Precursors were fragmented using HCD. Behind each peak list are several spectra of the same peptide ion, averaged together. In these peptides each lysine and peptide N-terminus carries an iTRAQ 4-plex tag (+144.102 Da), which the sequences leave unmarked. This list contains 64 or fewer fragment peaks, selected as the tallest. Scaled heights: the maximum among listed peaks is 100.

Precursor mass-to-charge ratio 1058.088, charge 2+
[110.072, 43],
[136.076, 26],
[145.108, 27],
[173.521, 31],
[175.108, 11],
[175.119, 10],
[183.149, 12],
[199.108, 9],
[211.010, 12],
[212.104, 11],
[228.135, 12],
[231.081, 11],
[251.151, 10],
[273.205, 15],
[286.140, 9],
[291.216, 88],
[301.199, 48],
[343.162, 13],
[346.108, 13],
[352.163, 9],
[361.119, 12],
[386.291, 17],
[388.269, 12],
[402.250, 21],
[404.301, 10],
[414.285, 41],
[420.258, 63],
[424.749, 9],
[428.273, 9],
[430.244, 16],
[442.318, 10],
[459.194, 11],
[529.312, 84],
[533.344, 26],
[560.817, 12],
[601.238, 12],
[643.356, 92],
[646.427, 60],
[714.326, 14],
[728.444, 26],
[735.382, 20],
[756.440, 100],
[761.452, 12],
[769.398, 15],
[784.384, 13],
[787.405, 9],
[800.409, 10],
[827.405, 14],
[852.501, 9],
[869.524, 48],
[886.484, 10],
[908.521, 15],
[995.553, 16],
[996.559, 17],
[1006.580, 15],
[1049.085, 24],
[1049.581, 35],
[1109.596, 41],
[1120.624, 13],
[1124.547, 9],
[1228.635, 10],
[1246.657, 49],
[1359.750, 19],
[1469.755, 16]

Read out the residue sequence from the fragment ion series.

In neutral form, the 2+ precursor at m/z 1058.088 has a mass of 2114.161 Da.

y series, read from the C-terminus, beginning at water plus a proton (19.018):
y1 291.216: +272.198 = K(+144.10)
y2 420.258: +129.042 = E
y3 533.344: +113.086 = L/I
y4 646.427: +113.083 = L/I
y5 761.452: +115.025 = D
y6 908.521: +147.069 = F
y7 995.553: +87.032 = S
y8 1109.596: +114.043 = N
y9 1246.657: +137.061 = H
y10 1359.750: +113.093 = L/I
Step from the final y ion to the whole peptide (MH+): 755.42 = an open gap

b series | from N-terminus | start H+ (1.007):
b 301.199: +300.192 = a gap that fits R, or G + V, after taking off the terminal +144.10 (order open)
b 414.285: +113.086 = L/I
b 529.312: +115.027 = D
b 643.356: +114.044 = N
b 756.440: +113.084 = L/I
b 869.524: +113.084 = L/I
b 1006.580: +137.056 = H
b 1120.624: +114.044 = N
b 1469.755: +349.131 = a gap that fits W + Y (order open)

That gives <300.192>LDNLLHNSFDLLEK; these steps do not settle the rest. L stands for leucine or isoleucine, which have the same mass.

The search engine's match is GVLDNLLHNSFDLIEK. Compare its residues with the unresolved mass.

(itraq4)-GV weighs 300.192, for the gap of 300.192.
Calculated mass 2114.162 Da; observed 2114.161 Da.

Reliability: very high, 99%
Ions assigned:
b6 756.440
b5 643.356
y1 291.216
b4 529.312
y2 420.258
y4 646.427
y9 1246.657
b2 301.199
b7 869.524
H immonium 110.072
b3 414.285
y8 1109.596
precursor-NH3^2 1049.581
cleaved tag 145.108
a6 728.444
y3 533.344
precursor-H2O^2 1049.085
y2-H2O 402.250
b12^2 735.382
y10 1359.750
a3 386.291
y7 13C 996.559
y7 995.553
b12 1469.755
b8 1006.580
a2 273.205
y6 908.521
internal-LDN 343.162
b9 1120.624
b9^2 560.817
y5 761.452
internal-NL 228.135
y9-H2O 1228.635
internal-LH 251.151
b7-NH3 852.501